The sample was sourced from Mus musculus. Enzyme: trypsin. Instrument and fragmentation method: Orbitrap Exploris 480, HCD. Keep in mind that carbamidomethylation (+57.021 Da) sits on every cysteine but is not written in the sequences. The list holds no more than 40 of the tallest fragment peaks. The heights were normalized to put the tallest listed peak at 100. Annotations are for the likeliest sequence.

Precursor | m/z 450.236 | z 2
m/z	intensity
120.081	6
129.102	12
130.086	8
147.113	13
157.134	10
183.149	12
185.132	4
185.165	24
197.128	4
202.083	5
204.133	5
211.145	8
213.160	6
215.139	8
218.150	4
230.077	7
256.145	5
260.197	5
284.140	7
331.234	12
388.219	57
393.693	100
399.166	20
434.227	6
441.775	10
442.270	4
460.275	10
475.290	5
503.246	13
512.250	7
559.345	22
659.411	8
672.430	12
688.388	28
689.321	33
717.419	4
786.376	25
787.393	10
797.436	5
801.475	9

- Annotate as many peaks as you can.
    129.102 y1-H2O
  130.086 y1-NH3
  147.113 y1
  183.149 a2
  204.133 y2
  211.145 b2
  256.145 int(PW-CO)
  284.140 int(PW)
  388.219 y4
  393.693 y7^2+
  399.166 int(PWD)
  503.246 y5
  512.250 b4
  689.321 y6
  786.376 y7

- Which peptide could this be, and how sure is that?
  LPWDPSGK
Certainty: 0.99

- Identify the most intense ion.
  You are looking at y7^2+ at m/z 393.693, which corresponds to the last 7 residues (PWDPSGK), charge 2+.

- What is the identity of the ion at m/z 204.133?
  The signal at m/z 204.133 corresponds to y2, namely the last 2 residues (GK), charge 1+.